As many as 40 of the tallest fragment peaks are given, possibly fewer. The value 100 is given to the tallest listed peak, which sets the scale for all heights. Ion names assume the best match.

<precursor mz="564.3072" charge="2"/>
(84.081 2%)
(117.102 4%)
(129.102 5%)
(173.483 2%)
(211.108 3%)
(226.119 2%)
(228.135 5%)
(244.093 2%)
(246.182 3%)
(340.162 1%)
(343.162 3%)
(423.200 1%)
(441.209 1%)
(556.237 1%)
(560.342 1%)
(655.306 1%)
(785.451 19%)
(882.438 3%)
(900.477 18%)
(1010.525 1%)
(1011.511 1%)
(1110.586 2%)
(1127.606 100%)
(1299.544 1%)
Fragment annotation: y2 = 246.182, y5 = 560.342, y7 = 785.451, y8 = 900.477, b2 = 228.135, b3 = 343.162, b8 = 882.438, b9 = 1010.525, y9-NH3 = 1011.511, b2-NH3 = 211.108, prec = 1127.606, int PQN = 340.162, int PQNT = 441.209, immonium K-NH3 = 84.081
Best match: VQDPQNTVKV (prob. 0.99)
Mods: none
Molecular formula: C48H82N14O17
Bonds covered: 5 of 9
Protein match: Integrator complex subunit 4 (INTS4, Q96HW7)
Residues: 854-863
Precursor neutral mass: 1126.600 Da
Order not fixed by the main ion series: V1-Q2, P4-Q5, N6-V8

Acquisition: Sample: Homo sapiens. Sample conditions: run type: fraction series; strain: SK-N-MC expressing HLA-A*02:01; material: cells; health: Ewing sarcoma; treatment: untreated; extract: HLA class I peptides (bb7.2 immunoprecipitation); fraction: 2. These peptides were analyzed without prior protease digestion. Instrument: Orbitrap Fusion.